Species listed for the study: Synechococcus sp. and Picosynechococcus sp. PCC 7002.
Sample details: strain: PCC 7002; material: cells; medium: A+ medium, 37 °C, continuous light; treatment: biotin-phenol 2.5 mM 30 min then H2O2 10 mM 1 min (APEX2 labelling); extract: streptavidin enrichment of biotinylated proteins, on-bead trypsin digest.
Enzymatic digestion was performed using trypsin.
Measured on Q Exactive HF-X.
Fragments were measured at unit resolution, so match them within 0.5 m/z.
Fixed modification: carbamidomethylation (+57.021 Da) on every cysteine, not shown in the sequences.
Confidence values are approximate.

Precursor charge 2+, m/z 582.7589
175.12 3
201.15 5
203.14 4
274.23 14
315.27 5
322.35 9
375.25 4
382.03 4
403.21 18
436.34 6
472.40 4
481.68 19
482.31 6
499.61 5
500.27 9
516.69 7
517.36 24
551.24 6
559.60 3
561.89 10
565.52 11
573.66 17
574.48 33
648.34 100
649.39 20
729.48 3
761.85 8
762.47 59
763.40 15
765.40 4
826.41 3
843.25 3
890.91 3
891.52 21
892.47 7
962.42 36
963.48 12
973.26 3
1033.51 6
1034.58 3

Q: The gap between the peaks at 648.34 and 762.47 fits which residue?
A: With a residue mass of 114.04, asparagine (N) matches the gap of 114.13.

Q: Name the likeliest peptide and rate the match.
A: MAAENPDNFR
Estimated confidence: 99%

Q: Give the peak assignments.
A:
203.14  b(2)
274.23  b(3)
322.35  y(2)
375.25  a(4)
382.03  y(6)(2+)
403.21  b(4)
436.34  y(3)
481.68  y(8)(2+)
500.27  b(5)-NH3
517.36  b(5)
551.24  y(4)
573.66  precursor-H2O(2+)
648.34  y(5)
649.39  y(5) 13C
729.48  b(7)
762.47  y(6)
763.40  y(6) 13C
826.41  b(8)-NH3
843.25  b(8)
891.52  y(7)
892.47  y(7) 13C
962.42  y(8)
963.48  y(8) 13C
1033.51  y(9)
1034.58  y(9) 13C

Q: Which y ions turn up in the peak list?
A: y2, y3, y4, y5, y6, y7, y8 and y9.

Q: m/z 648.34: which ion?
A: The peak at m/z 648.34 comes from y(5), that is, the last 5 residues (PDNFR), charge 1+.

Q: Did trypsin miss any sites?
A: Count: 0.